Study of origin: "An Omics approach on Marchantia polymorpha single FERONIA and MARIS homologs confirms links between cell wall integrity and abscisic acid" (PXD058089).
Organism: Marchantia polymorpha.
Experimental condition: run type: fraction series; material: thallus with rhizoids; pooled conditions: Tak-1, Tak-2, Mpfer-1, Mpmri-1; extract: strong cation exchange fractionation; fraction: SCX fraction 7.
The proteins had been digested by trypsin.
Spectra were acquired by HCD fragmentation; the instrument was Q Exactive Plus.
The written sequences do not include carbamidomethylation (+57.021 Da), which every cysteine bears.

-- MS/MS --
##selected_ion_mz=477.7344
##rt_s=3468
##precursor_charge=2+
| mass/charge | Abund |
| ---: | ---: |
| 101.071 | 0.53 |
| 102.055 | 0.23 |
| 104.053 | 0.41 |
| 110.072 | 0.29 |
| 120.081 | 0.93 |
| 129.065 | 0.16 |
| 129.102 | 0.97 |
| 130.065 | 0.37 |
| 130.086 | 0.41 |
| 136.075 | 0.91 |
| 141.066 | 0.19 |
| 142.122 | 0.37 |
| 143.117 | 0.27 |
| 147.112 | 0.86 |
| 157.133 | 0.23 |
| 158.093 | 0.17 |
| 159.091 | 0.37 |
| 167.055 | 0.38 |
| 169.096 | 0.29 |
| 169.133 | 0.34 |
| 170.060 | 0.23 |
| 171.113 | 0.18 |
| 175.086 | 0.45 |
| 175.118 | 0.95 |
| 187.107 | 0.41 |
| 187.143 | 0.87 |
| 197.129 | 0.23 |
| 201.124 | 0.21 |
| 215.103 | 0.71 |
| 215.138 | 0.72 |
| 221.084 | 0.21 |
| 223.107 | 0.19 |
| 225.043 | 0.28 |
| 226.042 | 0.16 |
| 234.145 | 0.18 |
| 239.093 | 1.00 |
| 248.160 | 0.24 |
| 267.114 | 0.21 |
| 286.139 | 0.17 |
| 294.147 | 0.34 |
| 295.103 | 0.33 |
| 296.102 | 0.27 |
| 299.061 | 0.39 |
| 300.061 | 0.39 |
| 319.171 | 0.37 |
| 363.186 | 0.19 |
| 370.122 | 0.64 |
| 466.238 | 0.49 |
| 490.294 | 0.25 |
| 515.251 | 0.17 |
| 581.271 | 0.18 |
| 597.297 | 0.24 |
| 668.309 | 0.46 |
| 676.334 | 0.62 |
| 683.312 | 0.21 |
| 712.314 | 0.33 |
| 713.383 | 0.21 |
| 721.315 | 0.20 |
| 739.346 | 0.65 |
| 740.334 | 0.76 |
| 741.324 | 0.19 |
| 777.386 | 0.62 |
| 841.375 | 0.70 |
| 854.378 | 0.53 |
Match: ITGM[+15.9949]ELM[+15.9949]K - 0.99
PTMs: oxidation on M4 and oxidation on M7
Formula: C39H71N9O14S2
Theoretical neutral mass: 953.4562 Da
Precursor mass error: -2.0 ppm
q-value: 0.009
Source protein: acetyl-CoA carboxytransferase (AXG93_223s1210, A0A176W7B8)
Protein positions: 461-468
Taxon: Marchantia polymorpha
Observed mass: 953.454 Da
Fragment matches: 147.112 -> y_1, 294.147 -> y_2, 683.312 -> y_5, 740.334 -> y_6, 841.375 -> y_7, 215.138 -> b_2, 129.102 -> y_1-18, 130.086 -> y_1-17, 676.334 -> y_6-64, 197.129 -> b_2-18, 187.143 -> a_2, 102.055 -> immonium E, 104.053 -> immonium M